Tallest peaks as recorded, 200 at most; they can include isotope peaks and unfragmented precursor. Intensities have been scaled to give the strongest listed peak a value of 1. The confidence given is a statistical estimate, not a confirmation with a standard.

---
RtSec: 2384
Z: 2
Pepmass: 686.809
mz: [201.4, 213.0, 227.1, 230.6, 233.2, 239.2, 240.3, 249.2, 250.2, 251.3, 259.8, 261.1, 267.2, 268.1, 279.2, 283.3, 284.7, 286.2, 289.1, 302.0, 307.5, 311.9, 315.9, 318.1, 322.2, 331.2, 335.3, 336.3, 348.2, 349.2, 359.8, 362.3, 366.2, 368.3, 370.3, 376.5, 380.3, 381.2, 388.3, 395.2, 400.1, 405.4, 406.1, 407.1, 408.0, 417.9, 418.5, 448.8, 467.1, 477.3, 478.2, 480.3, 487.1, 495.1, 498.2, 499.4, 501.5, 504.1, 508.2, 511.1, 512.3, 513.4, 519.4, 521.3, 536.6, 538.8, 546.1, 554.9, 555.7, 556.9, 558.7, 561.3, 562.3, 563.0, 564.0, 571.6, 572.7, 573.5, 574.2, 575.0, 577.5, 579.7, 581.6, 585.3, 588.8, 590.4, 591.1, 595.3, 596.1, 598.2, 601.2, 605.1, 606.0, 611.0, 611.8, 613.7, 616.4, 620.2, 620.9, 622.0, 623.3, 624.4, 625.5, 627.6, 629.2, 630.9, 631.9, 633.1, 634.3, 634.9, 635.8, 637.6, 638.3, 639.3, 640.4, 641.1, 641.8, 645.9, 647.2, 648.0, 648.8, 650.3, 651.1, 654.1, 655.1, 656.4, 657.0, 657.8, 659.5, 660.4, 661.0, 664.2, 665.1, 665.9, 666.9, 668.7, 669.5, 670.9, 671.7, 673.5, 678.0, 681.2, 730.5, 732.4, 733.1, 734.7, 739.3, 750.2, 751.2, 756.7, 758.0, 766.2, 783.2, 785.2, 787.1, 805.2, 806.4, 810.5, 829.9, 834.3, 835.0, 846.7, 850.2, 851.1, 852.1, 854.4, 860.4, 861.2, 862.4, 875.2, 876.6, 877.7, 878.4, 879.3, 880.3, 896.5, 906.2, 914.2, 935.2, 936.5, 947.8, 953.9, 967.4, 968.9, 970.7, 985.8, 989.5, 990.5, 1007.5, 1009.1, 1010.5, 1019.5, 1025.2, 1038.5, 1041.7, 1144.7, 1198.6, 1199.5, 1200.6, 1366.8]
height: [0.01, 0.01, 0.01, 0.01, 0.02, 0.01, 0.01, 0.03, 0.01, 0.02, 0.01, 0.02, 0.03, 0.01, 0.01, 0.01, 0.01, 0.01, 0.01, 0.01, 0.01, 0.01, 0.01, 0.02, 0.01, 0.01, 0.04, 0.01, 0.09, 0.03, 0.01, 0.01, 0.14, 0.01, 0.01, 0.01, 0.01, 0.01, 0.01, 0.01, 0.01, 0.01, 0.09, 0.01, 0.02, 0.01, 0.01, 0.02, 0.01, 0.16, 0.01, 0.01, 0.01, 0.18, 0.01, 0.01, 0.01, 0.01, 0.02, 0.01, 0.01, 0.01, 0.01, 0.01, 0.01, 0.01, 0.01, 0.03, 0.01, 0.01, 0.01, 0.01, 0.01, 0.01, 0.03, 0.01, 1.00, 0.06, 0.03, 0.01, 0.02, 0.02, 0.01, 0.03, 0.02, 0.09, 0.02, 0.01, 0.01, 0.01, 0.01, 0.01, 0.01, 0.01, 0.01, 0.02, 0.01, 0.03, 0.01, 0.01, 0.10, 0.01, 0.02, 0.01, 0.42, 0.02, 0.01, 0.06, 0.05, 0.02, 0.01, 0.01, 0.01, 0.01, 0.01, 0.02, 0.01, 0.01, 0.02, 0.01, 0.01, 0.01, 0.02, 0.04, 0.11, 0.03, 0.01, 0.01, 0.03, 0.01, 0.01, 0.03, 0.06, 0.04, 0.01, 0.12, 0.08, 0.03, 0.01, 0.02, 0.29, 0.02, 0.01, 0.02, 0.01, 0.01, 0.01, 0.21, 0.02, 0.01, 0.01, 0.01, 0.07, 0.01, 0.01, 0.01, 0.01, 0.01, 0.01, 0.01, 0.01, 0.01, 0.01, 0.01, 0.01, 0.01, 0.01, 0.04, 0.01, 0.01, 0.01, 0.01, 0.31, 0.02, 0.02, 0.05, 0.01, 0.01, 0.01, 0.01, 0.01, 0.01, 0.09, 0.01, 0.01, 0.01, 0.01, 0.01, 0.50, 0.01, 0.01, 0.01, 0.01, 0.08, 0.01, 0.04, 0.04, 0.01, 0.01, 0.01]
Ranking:
1. DIHEQC(cam)LAAC(cam)R (99%)
PTMs: carbamidomethylation on C6 and carbamidomethylation on C10
Molecular formula: C54H89N19O19S2
Theoretical neutral mass: 1371.6024 Da
Bond coverage: 10 of 10
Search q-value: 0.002
Protein match: Glutamate dehydrogenase (PAPYR_6291, A0ABQ8UHX7)
Protein positions: 407-417
Taxon: Paratrimastix pyriformis
Order taken from the database: none
Matched peaks: y2-NH3 = 318.1, y2 = 335.3, b3-H2O = 348.2, b3 = 366.2, y3 = 406.1, y3 13C = 407.1, y4 or b4-H2O = 477.3, b4 = 495.1, y9++ = 572.7, y5 = 590.4, b5 = 623.3, b5 13C = 624.4, y10++ = 629.2, prec-H2O++ = 678.0, y6 = 750.2, y6 13C = 751.2, b6 = 783.2, y7 = 878.4, b7 = 896.5, b8 = 967.4, y8 = 1007.5, b9 = 1038.5, y9 = 1144.7, b10 = 1198.6, b10 13C = 1199.5

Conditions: The sample was prepared from Paratrimastix pyriformis. Sample details: material: cells; tmt channels: differential centrifugation subcellular fractions (LOPIT). Proteins were cut into peptides with trypsin. MS instrument: Orbitrap Fusion | fragmentation: CID. Fragment tolerance: 0.5 m/z.